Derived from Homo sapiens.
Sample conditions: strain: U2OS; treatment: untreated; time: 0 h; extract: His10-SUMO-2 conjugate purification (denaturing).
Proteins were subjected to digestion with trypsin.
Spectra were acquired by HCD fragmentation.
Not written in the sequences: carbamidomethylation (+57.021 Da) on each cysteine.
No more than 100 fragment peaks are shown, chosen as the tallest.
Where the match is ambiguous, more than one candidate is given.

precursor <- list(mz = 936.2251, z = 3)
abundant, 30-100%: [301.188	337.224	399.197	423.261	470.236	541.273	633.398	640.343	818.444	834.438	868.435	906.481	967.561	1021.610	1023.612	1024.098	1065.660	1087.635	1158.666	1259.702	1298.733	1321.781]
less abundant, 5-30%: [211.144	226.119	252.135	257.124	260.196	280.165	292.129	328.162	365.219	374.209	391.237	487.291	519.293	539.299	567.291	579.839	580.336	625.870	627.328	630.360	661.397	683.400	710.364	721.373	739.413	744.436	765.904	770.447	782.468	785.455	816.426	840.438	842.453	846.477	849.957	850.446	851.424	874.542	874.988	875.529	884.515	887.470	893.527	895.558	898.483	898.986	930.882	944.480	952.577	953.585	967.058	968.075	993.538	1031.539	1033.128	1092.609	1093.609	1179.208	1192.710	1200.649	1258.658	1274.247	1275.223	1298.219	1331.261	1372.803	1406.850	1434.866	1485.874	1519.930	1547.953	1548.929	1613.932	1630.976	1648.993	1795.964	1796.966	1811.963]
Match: ILRWNVLGLQGALLTHFLQPIYLK
Confidence in the match: 99%
Modified residues: none
Calculated mass: 2805.6422 Da
Source protein: Double-stranded RNA-specific adenosine deaminase (ADAR, P55265)
Precursor neutral mass: 2805.653 Da
Identified fragments: 260.196 (y2 +LK) | 423.261 (y3 +Y) | 633.398 (y5 +PI) | 874.542 (y7 +LQ) | 1021.610 (y8 +F) | 1158.666 (y9 +H) | 579.839 (y9 2+) | 1259.702 (y10 +T) | 630.360 (y10 2+) | 1372.803 (y11 +L) | 1485.874 (y12 +L) | 1613.932 (y14 +GA) | 683.400 (b5) | 782.468 (b6 +V) | 895.558 (b7 +L) | 952.577 (b8 +G) | 1065.660 (b9 +L) | 625.870 (b11 2+ +QG) | 1321.781 (b12 +A) | 661.397 (b12 2+) | 1434.866 (b13 +L) | 1547.953 (b14 +L) | 1648.993 (b15 +T) | 893.527 (b16 2+ +H) | 967.058 (b17 2+ +F) | 1023.612 (b18 2+ +L) | 1087.635 (b19 2+ +Q) | 1192.710 (b21 2+ +PI) | 1274.247 (b22 2+ +Y) | 744.436 (y6-NH3) | 770.447 (y13-NH3 2+) | 1630.976 (b15-H2O) | 884.515 (b16-H2O 2+) | 211.144 (internal PI) | 226.119 (internal QP) | 257.124 (internal QGA) | 374.209 (internal PIY) | 487.291 (internal PIYL) | 580.336 (y9 2+ isotope) | 953.585 (b8 isotope) | 967.561 (b17 2+ isotope)